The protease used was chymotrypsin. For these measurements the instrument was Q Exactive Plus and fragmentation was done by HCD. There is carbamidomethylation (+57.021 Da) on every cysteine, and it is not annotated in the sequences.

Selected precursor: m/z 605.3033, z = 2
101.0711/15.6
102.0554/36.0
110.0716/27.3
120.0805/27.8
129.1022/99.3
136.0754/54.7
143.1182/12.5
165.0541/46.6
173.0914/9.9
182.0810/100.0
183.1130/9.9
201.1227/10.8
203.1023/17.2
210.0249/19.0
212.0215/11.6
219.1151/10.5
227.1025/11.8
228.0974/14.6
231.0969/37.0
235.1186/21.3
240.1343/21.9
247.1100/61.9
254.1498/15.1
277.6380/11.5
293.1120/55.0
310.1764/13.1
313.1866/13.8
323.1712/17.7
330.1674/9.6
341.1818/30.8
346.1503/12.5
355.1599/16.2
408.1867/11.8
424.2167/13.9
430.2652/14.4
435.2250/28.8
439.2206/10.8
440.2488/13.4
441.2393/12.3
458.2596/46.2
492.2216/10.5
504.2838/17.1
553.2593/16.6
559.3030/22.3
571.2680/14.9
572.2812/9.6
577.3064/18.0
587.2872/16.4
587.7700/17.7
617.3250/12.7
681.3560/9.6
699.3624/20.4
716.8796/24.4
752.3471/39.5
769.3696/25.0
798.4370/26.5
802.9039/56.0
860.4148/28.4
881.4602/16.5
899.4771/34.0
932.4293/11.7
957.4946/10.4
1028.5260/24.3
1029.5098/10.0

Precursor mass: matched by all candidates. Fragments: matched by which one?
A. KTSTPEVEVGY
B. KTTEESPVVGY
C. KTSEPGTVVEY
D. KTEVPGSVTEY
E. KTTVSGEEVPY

D
Matched b and y ions: 2 for A, 2 for B, 3 for C, 7 for D and 3 for E.

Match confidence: confident, 99%
What each peak is: 182.08 y1 | 293.11 y2-H2O | 136.08 imm(Y) | 458.26 b4 | 752.35 y7 | 102.06 imm(E) | 899.48 b9 | 341.18 b3-H2O | 798.44 b8 | 1028.53 b10 | 699.36 b7 | 881.46 b9-H2O | 254.15 int(VPG) | 571.27 int(PGSVTE) | 430.27 a4 | 440.25 b4-H2O | 441.24 b4-NH3 | 330.17 int(TEV) | 681.36 b7-H2O